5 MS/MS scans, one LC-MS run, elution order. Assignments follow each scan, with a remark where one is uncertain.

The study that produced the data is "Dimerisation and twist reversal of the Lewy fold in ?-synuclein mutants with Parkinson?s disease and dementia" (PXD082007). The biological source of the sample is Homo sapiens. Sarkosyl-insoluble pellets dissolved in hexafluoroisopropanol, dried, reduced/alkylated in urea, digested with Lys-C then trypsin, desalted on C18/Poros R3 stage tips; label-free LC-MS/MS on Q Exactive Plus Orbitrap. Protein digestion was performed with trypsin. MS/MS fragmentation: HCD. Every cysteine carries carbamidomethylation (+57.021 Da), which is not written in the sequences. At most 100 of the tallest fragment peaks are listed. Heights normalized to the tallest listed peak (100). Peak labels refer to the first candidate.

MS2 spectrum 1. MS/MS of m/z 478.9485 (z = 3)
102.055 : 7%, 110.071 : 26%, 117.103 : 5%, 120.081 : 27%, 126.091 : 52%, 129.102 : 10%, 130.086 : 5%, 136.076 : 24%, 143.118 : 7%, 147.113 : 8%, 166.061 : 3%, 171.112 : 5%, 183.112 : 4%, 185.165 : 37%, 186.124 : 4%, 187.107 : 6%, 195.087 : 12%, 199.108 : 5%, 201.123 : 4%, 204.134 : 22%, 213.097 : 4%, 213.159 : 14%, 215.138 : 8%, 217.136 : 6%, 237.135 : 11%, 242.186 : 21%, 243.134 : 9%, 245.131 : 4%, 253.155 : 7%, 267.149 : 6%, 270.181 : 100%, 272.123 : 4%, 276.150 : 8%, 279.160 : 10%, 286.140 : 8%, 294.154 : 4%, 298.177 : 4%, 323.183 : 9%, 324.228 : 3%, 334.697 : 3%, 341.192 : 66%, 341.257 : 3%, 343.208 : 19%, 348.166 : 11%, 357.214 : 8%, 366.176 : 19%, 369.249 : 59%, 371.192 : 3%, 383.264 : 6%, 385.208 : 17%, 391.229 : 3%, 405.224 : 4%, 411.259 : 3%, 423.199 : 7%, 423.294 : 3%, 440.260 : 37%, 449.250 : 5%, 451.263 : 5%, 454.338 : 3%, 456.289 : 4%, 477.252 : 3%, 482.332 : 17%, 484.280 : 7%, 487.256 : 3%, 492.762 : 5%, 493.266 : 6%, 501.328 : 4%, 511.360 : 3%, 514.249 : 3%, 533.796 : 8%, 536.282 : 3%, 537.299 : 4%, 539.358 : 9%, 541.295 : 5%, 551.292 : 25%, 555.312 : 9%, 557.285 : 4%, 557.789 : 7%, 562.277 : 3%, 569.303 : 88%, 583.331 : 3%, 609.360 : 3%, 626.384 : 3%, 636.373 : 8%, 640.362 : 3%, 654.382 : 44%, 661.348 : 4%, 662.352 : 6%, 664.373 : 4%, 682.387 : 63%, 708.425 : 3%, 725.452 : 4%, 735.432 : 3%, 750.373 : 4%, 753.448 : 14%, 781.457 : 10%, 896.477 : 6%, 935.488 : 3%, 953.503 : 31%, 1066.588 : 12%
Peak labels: y1 +K at 147.113, y2 +G at 204.134, y3 +H at 341.192, y4 +V at 440.260, y5 +E at 569.303, y6 +I at 682.387, y7 +V at 781.457, y7^2 at 391.229, y8 +D at 896.477, y9 +G at 953.503, y9^2 at 477.252, y10 +L at 1066.588, y10^2 at 533.796, y11^2 +V at 583.331, b2 +(ac)-VK at 270.181, b3 +V at 369.249, b4 +L at 482.332, b5 +G at 539.358, b6 +D at 654.382, b7 +V at 753.448, y1-H2O at 129.102, y1-NH3 at 130.086, y2-H2O at 186.124, y2-NH3 at 187.107, y3-H2O at 323.183, y5-H2O at 551.292, y5-H2O^2 at 276.150, y6-H2O at 664.373, y9-H2O at 935.488, b2-NH3 at 253.155, b6-H2O at 636.373, b7-H2O at 735.432, a2 at 242.186, a3 at 341.257, a4 at 454.338, a5 at 511.360, a6 at 626.384, a7 at 725.452, int. LG-CO at 143.118, int. LG at 171.112, int. VL-CO at 185.165, int. HG at 195.087, int. VL at 213.159, int. IE-CO at 215.138, int. VH at 237.135, int. IE at 243.134, int. GDV at 272.123, int. LGD at 286.140, int. VHG at 294.154, int. EVH-H2O at 348.166, int. EVH at 366.176, int. VLGD at 385.208, int. EVHG at 423.199, E immonium at 102.055, H immonium at 110.071
Putative IDs: {"(ac)-VKVLGDVIEVHGK": "85%", "something else": "15%"}
Modifications: acetylation on the N-terminus
Intensity explained: 75%
Measured neutral mass: 1433.824 Da

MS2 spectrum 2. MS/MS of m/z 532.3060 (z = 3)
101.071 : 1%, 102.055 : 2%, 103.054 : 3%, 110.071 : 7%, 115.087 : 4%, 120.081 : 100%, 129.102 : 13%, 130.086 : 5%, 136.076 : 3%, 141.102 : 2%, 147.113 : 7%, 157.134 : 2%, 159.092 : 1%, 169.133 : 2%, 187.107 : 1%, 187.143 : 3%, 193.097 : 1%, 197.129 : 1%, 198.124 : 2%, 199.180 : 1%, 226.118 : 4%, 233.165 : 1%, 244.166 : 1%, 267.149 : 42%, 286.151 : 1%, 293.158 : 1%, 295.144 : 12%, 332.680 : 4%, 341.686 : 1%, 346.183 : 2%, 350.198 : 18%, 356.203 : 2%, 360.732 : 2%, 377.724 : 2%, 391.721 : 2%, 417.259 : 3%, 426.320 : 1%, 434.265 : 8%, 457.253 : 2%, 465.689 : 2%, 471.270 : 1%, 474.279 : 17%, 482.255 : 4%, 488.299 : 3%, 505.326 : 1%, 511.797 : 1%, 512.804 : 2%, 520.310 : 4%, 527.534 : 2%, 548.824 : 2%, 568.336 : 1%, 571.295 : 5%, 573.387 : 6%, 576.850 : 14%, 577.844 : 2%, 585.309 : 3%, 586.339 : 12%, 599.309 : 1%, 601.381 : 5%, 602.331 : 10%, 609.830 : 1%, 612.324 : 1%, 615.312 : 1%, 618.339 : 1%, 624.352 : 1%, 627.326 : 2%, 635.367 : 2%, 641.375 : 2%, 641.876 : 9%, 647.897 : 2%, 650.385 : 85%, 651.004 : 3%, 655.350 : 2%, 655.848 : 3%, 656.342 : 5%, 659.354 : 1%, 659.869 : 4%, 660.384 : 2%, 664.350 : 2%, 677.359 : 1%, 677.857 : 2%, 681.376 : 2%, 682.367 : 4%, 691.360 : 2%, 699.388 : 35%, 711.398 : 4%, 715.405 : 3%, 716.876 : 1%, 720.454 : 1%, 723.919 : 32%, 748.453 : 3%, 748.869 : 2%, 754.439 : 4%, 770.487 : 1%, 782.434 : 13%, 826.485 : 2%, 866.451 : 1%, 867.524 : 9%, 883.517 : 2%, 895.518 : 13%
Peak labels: y1 +K at 147.113, y4 +GRG at 417.259, y5 +G at 474.279, y6 +Q at 602.331, y7 +P at 699.388, y7^2 at 350.198, y9 +AI at 883.517, y10^2 +R at 520.310, y11^2 +I at 576.850, y12^2 +F at 650.385, y13^2 +F at 723.919, b2 +FF at 295.144, b5 +FIR at 711.398, b5^2 at 356.203, b6 +A at 782.434, b6^2 at 391.721, b7 +I at 895.518, y1-H2O at 129.102, y1-NH3 at 130.086, y2-NH3 at 187.107, y5-NH3 at 457.253, y6-NH3 at 585.309, y6-NH3^2 at 293.158, y7-NH3 at 682.367, y7-NH3^2 at 341.686, y10-NH3^2 at 511.797, y11-NH3^2 at 568.336, y12-NH3^2 at 641.876, a2 at 267.149, a6 at 754.439, a7 at 867.524, int. PQ-CO at 198.124, int. PQ at 226.118, int. FIRA at 488.299, Q immonium at 101.071, F immonium at 120.081
Putative IDs: {"FFFIRAIPQGGRGK via the M+1 peak": "99%"}
Modifications: none
Intensity explained: 75%
Measured neutral mass: 1593.896 Da (M+1 peak)

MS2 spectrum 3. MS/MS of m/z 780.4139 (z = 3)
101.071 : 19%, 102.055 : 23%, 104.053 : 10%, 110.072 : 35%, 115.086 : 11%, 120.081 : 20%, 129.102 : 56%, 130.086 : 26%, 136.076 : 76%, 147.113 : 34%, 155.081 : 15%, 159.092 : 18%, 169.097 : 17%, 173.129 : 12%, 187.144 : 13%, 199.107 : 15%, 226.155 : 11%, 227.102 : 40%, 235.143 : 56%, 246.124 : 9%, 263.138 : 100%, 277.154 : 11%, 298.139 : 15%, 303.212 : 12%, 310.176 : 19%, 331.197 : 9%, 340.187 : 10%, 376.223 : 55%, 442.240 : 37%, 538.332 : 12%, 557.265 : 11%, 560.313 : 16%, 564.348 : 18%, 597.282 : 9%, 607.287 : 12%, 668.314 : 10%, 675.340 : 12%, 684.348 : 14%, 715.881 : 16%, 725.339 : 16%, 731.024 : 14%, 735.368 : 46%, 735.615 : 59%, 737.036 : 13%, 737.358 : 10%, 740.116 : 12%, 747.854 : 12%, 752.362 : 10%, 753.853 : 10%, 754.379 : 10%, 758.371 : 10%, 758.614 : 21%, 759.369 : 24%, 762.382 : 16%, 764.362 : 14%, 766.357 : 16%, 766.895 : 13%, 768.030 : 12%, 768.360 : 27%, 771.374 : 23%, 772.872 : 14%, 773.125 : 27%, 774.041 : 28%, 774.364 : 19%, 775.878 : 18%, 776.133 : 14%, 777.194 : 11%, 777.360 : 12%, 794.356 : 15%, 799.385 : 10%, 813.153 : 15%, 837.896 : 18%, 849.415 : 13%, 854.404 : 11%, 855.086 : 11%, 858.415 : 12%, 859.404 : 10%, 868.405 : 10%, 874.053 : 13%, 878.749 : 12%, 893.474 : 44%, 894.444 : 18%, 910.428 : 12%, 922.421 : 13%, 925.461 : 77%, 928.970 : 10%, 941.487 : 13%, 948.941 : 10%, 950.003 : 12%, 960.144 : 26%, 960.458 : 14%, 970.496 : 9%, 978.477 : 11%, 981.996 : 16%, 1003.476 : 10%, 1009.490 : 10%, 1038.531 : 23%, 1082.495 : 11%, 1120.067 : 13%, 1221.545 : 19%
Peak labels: y1 +K at 147.113, y2 +Y at 310.176, y5 +SAE at 597.282, y6 +A at 668.314, y8 +QN at 910.428, y9 +V at 1009.490, y14^2 at 762.382, y17^2 +P(ox)GR at 925.461, y18^2 +L at 981.996, y19^2 +L at 1038.531, y20^2 +Y at 1120.067, b2 +VY at 263.138, b3 +L at 376.223, y1-H2O at 129.102, y1-NH3 at 130.086, y7-H2O at 764.362, y14-NH3^2 at 753.853, b18-H2O^2 at 941.487, a2 at 235.143, Q immonium at 101.071, E immonium at 102.055, M immonium at 104.053, Y immonium at 136.076
Putative IDs: {"VYLLP(ox)GRGQVMVVQNASAEYK via the M+1 peak": "60%", "VYLLPGRGQVM(ox)VVQNASAEYK via the M+1 peak": "35%"}
Measured neutral mass: 2338.220 Da (M+1 peak)

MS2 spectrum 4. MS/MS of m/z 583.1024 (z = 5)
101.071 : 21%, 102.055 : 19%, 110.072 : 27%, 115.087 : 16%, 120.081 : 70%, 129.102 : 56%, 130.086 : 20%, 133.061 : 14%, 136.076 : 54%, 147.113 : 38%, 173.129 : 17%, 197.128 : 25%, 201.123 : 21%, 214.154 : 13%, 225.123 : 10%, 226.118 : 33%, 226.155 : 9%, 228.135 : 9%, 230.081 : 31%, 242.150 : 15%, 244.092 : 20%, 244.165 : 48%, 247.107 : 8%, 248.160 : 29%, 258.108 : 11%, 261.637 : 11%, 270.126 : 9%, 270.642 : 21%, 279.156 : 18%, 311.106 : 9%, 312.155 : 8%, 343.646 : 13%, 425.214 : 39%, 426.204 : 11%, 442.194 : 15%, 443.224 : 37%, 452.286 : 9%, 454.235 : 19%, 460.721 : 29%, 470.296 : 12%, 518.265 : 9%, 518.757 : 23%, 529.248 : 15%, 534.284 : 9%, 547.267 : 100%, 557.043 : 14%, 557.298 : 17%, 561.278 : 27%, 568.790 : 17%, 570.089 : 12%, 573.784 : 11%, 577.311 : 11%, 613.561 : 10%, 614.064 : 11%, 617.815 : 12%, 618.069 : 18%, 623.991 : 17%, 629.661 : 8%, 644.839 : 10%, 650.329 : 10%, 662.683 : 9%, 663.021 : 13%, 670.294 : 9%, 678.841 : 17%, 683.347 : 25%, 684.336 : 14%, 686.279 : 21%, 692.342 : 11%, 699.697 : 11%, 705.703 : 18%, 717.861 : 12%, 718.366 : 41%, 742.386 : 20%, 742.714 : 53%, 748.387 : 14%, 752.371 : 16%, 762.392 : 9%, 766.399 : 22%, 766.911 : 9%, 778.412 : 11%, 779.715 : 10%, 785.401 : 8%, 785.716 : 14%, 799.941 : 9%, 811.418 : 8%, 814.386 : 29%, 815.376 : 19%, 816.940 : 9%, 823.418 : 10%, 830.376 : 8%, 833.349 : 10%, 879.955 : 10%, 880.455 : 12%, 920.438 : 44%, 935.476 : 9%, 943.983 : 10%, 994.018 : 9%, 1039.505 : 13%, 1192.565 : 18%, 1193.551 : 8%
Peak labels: y1 +K at 147.113, y2 +T at 248.160, y5 +TEV at 577.311, y6 +D at 692.342, y8 +PM at 920.438, y8^2 at 460.721, y9^2 +H at 529.248, y13^2 at 766.399, y15^2 +NI at 879.955, y16^2 +Q at 943.983, y16^3 at 629.661, y17^3 +V at 662.683, y18^3 +E at 705.703, y19^3 +Q at 748.387, y21^3 +PQ at 823.418, b2 +QL at 242.150, b4 +SN at 443.224, y1-H2O at 129.102, y1-NH3 at 130.086, y16-NH3^2 at 935.476, b2-NH3 at 225.123, b3-NH3 at 312.155, b4-H2O at 425.214, b4-NH3 at 426.204, b6-H2O at 650.329, a1 at 101.071, a2 at 214.154, E immonium at 102.055, H immonium at 110.072, F immonium at 120.081, y17^3 13C at 663.021, y15^2 13C at 880.455
Putative IDs: {"QLSNPQQEVQNIFKAKHPMDTEVTK via the M+1 peak": "95%"}
Modifications: none
Intensity explained: 36%
Measured neutral mass: 2910.476 Da (M+1 peak)

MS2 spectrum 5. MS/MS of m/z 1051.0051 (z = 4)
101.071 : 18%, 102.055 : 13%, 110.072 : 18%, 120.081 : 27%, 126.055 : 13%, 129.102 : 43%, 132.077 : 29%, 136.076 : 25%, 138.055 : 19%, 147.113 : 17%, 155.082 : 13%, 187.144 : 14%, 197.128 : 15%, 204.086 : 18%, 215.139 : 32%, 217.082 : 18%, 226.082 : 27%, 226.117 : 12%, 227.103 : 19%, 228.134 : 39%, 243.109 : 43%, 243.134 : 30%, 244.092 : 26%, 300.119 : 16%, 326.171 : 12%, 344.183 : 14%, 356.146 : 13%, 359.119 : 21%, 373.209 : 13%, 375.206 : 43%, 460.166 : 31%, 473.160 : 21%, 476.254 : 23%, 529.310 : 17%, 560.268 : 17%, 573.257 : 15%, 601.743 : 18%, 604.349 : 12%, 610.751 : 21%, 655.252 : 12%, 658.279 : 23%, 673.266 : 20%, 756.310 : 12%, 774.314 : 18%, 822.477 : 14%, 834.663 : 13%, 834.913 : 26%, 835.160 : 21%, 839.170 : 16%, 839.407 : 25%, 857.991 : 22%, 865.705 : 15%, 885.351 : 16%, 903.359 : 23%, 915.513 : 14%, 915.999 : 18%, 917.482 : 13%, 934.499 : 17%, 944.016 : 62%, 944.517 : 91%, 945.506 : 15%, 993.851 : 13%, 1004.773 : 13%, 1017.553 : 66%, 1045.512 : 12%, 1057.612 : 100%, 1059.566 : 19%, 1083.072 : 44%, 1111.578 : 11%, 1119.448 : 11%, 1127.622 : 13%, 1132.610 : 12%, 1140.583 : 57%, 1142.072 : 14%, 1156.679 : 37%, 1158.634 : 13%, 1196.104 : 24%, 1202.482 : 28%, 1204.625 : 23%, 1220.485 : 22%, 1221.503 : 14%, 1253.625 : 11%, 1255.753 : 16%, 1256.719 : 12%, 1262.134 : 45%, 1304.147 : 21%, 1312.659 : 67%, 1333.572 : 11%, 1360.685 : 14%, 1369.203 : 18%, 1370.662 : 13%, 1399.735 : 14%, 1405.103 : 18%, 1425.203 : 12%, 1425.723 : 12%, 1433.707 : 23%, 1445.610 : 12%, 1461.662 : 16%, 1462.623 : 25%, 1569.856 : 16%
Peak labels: y1 +K at 147.113, y3 +PM at 375.206, y4 +T at 476.254, y5 +K at 604.349, y9 at 1057.612, y9^2 at 529.310, y10 +V at 1156.679, y11 +V at 1255.753, y15^2 at 822.477, y16^2 +A at 857.991, y17^2 +D at 915.513, y18^2 +G at 944.016, y19^2 +F at 1017.553, y20^2 +M at 1083.072, y21^2 +D at 1140.583, y22^2 +Q at 1204.625, y23^2 +D at 1262.134, y24^2 +T at 1312.659, y25^2 +I at 1369.203, y26^2 +E at 1433.707, y27^3 +L at 993.851, b2 +NQ at 243.109, b4 +DD at 473.160, b6 +SL at 673.266, b7 +T at 774.314, b8 +E at 903.359, b10 +TD at 1119.448, b11 +T at 1220.485, b12 +L at 1333.572, b13 +E at 1462.623, y1-H2O at 129.102, y22-NH3^2 at 1196.104, y23-NH3^2 at 1253.625, y24-NH3^2 at 1304.147, y25-NH3^2 at 1360.685, y26-NH3^2 at 1425.203, b2-NH3 at 226.082, b7-H2O at 756.310, b8-H2O at 885.351, b11-H2O at 1202.482, b13-NH3 at 1445.610, int. LT-CO at 187.144, int. VP at 197.128, int. LT at 215.139, int. TD at 217.082, int. PE at 227.103, int. LE at 243.134, int. QD at 244.092, int. VPE at 326.171, int. LTE at 344.183, int. QDD at 359.119, int. TDQD at 460.166, Q immonium at 101.071, E immonium at 102.055, F immonium at 120.081, y18^2 13C at 944.517
Putative IDs: {"NQDDSLTETDTLEITDQDMFGDASTSLVVPEKVKTPMK via the M+2 peak": "99%"}
Modifications: none
Intensity explained: 68%
Measured neutral mass: 4199.991 Da (M+2 peak)